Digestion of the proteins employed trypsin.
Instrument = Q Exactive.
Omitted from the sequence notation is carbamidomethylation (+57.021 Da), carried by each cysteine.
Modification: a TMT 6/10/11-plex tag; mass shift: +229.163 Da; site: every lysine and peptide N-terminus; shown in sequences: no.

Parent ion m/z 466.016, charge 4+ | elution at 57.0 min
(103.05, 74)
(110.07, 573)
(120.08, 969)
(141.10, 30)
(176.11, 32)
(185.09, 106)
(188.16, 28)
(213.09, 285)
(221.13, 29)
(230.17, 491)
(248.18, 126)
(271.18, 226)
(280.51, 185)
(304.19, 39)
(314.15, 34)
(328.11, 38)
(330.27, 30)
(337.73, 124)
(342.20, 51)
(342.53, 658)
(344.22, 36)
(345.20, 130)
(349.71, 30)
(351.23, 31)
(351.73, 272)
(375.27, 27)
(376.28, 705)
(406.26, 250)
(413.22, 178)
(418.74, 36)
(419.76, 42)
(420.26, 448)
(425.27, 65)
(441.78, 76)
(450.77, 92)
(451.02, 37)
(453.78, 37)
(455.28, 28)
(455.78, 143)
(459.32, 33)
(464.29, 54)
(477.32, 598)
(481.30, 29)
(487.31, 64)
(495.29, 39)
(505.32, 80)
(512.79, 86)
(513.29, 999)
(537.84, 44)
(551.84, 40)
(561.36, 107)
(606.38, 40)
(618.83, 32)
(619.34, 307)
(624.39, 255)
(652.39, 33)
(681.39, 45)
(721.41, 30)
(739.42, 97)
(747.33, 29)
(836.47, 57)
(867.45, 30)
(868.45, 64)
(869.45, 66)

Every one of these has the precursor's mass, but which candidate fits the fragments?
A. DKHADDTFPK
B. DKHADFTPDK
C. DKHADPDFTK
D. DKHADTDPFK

Option C.

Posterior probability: 99%
Fragment ions: 110.07 is immonium H, 120.08 is immonium F, 185.09 is int(DP-CO), 213.09 is int(DP), 230.17 is tag ion, 280.51 is b3(3+), 304.19 is b4(3+), 328.11 is int(DPD), 342.53 is b5(3+), 345.20 is b1, 351.73 is b2(2+), 376.28 is y1, 413.22 is b7(3+), 418.74 is y5(2+), 420.26 is b3(2+), 455.78 is b4(2+), 459.32 is y2-H2O, 477.32 is y2, 513.29 is b5(2+), 606.38 is y3-H2O, 619.34 is b7(2+), 624.39 is y3, 681.39 is int(KHAD), 721.41 is y4-H2O, 739.42 is y4, 836.47 is y5